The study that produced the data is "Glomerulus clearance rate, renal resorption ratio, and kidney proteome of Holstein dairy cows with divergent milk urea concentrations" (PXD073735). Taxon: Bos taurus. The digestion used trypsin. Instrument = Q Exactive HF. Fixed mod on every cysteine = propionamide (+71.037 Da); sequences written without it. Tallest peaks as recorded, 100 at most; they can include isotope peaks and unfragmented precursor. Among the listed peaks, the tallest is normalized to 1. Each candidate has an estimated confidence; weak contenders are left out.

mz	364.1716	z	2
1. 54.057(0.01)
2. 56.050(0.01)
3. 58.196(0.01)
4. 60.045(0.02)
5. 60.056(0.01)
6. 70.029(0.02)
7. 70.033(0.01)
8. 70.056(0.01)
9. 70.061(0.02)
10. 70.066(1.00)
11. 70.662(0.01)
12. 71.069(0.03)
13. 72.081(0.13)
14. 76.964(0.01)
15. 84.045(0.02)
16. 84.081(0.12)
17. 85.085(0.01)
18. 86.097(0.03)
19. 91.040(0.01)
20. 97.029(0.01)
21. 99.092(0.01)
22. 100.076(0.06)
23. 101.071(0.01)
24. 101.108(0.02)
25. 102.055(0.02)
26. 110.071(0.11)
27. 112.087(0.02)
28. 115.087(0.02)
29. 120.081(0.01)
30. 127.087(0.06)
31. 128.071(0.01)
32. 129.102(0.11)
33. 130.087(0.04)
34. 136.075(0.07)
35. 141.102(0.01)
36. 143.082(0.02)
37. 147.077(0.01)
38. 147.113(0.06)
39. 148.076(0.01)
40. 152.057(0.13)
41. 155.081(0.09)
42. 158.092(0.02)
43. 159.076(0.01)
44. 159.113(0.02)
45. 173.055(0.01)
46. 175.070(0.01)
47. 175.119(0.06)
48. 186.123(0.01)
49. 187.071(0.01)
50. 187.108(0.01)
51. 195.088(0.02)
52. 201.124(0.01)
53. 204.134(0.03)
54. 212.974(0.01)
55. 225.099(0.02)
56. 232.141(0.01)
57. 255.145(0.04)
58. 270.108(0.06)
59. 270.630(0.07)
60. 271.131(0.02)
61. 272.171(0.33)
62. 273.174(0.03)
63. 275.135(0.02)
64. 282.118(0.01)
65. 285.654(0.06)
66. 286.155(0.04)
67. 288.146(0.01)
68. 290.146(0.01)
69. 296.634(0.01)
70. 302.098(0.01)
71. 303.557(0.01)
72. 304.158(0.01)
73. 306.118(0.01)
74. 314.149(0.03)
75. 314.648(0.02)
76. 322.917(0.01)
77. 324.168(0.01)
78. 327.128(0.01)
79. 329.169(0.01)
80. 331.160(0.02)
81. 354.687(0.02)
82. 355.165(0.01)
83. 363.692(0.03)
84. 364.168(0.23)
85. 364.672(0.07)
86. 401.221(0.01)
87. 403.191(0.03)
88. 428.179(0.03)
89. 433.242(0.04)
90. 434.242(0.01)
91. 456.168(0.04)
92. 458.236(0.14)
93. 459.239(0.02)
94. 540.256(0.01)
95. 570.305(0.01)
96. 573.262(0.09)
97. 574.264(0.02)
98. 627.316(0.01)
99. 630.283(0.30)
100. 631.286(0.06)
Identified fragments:
y1+ +R	175.12
y2+ +P	272.17
y4+ +GE	458.24
y5+ +D	573.26
y6+ +G	630.28
b2+ +PG	155.08
b3+ +D	270.11
b4+ +G	327.13
b5+ +E	456.17
y1-NH3+	158.09
y2-NH3+	255.15
a2+	127.09
a5+	428.18
precursor-H2O++	355.17
int. GE-CO	159.08
int. GD	173.06
int. GE	187.07
int. DGE	302.10
imm. P	70.07
imm. E-H2O	84.05
imm. E	102.06
imm. R-NH3	112.09
imm. P iso1	71.07
y2+ iso1	273.17
y4+ iso1	459.24
y5+ iso1	574.26
y6+ iso1	631.29
Peptide matches:
#1 PGDGEPR: 0.99
Theoretical neutral mass: 726.3297 Da; Mass error: -1.4 ppm; Share of listed intensity explained: 54%; Backbone bonds with an ion: 6 of 6; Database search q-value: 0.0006; Residues the ladder does not order: none